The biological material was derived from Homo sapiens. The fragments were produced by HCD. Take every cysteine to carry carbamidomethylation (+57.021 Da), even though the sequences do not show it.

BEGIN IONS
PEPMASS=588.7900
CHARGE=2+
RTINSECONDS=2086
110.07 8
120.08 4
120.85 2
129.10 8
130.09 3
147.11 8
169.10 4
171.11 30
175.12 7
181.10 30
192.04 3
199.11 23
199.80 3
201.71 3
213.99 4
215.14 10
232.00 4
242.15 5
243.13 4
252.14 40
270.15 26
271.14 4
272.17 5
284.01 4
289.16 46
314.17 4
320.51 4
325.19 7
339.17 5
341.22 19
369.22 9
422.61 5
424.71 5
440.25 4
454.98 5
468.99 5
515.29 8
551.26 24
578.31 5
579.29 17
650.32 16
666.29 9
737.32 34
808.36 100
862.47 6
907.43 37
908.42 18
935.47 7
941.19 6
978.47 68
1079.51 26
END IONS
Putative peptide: PTAVAADFDNR, almost certain, 99%
Monoisotopic mass: 1175.5571 Da
Intensity explained: 73%
Source protein: Protein tyrosine phosphatase domain-containing protein 1 (PTPDC1, A2A3K4)
Measured neutral mass: 1175.565 Da
Residues the ladder does not order: F8-D9
Assignments: 175.12 y1+, 289.16 y2+, 551.26 y4+, 666.29 y5+, 737.32 y6+, 808.36 y7+, 907.43 y8+, 978.47 y9+, 1079.51 y10+, 199.11 b2+, 270.15 b3+, 369.22 b4+, 440.25 b5+, 181.10 b2-H2O+, 252.14 b3-H2O+, 171.11 a2+, 242.15 a3+, 341.22 a4+, 120.08 F immonium